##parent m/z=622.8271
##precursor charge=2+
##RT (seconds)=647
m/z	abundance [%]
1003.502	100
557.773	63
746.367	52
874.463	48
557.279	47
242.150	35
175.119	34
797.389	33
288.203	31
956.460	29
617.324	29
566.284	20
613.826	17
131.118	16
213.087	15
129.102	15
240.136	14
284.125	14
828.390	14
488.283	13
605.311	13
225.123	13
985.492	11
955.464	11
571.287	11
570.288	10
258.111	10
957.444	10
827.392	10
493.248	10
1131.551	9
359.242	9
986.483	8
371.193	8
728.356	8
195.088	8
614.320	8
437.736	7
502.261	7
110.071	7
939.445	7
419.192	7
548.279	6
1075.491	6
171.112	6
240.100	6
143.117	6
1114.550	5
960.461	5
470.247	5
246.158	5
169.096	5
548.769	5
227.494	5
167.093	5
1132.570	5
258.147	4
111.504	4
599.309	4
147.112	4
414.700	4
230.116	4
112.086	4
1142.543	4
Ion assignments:
1003.50  y8
557.77  y9-NH3 2+
746.37  y6
874.46  y7
557.28  y9-H2O 2+
242.15  b2
175.12  y1
617.32  y5
566.28  y9 2+
613.83  p-H2O 2+
240.14  internal-EK-H2O
488.28  y4
225.12  b2-NH3
985.49  y8-H2O
258.11  internal-QE
493.25  y8-H2O 2+
1131.55  y9
359.24  y3
986.48  y8-NH3
371.19  b3
728.36  y6-H2O
614.32  p-NH3 2+
437.74  y7 2+
502.26  y8 2+
240.10  internal-QE-H2O
1114.55  y9-NH3
246.16  y2
258.15  internal-EK
599.31  y5-H2O
230.12  internal-QE-CO
112.09  immonium R-NH3
Proposed sequence: IQEKEEELAR (very strong)
Modified residues: none | Calculated monoisotopic mass: 1243.6408 Da | Precursor mass error: -0.9 ppm | Bond coverage: 9 of 9 | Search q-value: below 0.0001 | Source protein: Periplakin (PPL, F1N2K8) | Taxon: Bos taurus | Measured neutral mass: 1243.640 Da | Stretches of unproven order: none

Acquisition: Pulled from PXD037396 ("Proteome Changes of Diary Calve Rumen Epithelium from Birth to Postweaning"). Organism(s): Bos taurus. Rumen epithelium ground in liquid nitrogen, lysed in urea buffer, reduced, alkylated, acetone precipitated, trypsin digested and C18 desalted. Label-free nanoLC-MS/MS on a C18 column with a Q Exactive HF, data-dependent top-40 HCD. The sample: strain: Holstein; material: rumen epithelium. The proteins underwent trypsin digestion. The spectra come from Q Exactive HF, and fragmentation was by HCD.